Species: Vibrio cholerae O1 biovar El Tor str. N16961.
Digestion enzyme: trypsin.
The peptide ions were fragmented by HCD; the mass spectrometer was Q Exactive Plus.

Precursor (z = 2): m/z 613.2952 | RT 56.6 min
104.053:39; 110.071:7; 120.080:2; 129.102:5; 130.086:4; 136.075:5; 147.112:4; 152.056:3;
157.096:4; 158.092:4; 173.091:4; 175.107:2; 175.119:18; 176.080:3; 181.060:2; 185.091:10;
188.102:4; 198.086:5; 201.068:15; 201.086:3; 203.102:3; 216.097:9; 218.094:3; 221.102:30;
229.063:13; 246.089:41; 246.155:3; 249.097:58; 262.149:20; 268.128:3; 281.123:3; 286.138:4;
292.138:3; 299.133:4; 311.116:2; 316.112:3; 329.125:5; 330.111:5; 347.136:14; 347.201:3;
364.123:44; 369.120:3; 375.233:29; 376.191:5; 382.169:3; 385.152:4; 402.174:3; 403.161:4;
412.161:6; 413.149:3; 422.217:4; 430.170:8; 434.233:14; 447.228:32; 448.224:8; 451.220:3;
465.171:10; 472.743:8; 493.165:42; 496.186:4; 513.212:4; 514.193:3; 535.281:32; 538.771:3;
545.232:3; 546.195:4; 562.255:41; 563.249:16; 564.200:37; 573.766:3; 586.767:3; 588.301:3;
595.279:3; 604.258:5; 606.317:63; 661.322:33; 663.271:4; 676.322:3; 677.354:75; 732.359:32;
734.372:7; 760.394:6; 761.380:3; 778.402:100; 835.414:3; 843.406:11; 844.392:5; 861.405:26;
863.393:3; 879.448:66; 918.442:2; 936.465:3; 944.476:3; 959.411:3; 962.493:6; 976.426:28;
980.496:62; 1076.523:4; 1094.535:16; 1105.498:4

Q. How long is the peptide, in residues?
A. 12 amino acid residues.

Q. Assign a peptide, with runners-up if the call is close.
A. MNTTTAATSTAR (prob. 99%)

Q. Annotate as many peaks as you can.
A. 104.053: imm. M | 158.092: y(1)-NH3 | 173.091: int. TA | 175.107: int. TT-CO | 175.119: y(1) | 185.091: int. TT-H2O | 188.102: int. NT-CO | 198.086: int. NT-H2O | 203.102: int. TT | 216.097: int. NT | 218.094: a(2) | 229.063: b(2)-NH3 | 246.089: b(2) | 246.155: y(2) | 329.125: b(3)-H2O | 330.111: b(3)-NH3 | 347.136: b(3) | 347.201: y(3) | 430.170: b(4)-H2O | 434.233: y(4) | 535.281: y(5) | 538.771: y(11)-H2O(2+) | 588.301: y(6)-H2O | 606.317: y(6) | 677.354: y(7) | 760.394: y(8)-H2O | 761.380: y(8)-NH3 | 778.402: y(8) | 879.448: y(9) | 962.493: y(10)-H2O | 980.496: y(10) | 1076.523: y(11)-H2O | 1094.535: y(11)

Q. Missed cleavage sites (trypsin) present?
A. There are none.

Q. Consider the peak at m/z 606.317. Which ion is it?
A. The m/z 606.317 peak is y(6), meaning the last 6 residues (ATSTAR), charge 1+.

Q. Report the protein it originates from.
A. Serine transporter (VC_1301, Q9KSF5), residues 1 to 12.

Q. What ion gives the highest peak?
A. m/z 778.402 = y(8); the last 8 residues (TAATSTAR), charge 1+.